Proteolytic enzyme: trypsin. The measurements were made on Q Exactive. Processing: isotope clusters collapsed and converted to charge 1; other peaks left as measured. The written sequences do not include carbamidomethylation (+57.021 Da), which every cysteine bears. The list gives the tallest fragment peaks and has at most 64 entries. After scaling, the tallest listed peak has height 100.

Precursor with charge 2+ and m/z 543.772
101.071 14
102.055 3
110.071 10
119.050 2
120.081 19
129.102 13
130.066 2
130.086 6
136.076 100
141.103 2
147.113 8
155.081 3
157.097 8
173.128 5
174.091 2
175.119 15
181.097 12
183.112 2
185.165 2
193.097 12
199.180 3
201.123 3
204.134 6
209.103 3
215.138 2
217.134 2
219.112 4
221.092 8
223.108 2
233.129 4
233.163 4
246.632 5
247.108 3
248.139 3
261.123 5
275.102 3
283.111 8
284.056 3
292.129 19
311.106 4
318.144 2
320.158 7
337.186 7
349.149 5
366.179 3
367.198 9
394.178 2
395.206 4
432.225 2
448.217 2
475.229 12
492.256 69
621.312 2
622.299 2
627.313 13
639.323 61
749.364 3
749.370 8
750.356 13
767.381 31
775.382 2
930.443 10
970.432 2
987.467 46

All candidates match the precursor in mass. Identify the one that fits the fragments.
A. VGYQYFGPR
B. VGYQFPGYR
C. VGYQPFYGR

VGYQFPGYR, labeled B. How many b and y ions does each candidate match? 8 for A, 12 for B and 9 for C.

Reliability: firm, 99%
Labelled peaks: y_1 at 175.12 | y_3 at 395.21 | y_4 at 492.26 | y_4++ at 246.63 | y_5 at 639.32 | y_6 at 767.38 | y_7 at 930.44 | y_8 at 987.47 | b_2 at 157.10 | b_3 at 320.16 | b_4 at 448.22 | b_7 at 749.36 | y_4-NH3 at 475.23 | y_5-NH3 at 622.30 | y_6-NH3 at 750.36 | y_8-NH3 at 970.43 | a_2 at 129.10 | int. PG at 155.08 | int. GY-CO at 193.10 | int. GY at 221.09 | int. YQ at 292.13 | int. PGY at 318.14 | int. GYQ at 349.15 | imm(Q) at 101.07 | imm(F) at 120.08 | imm(Y) at 136.08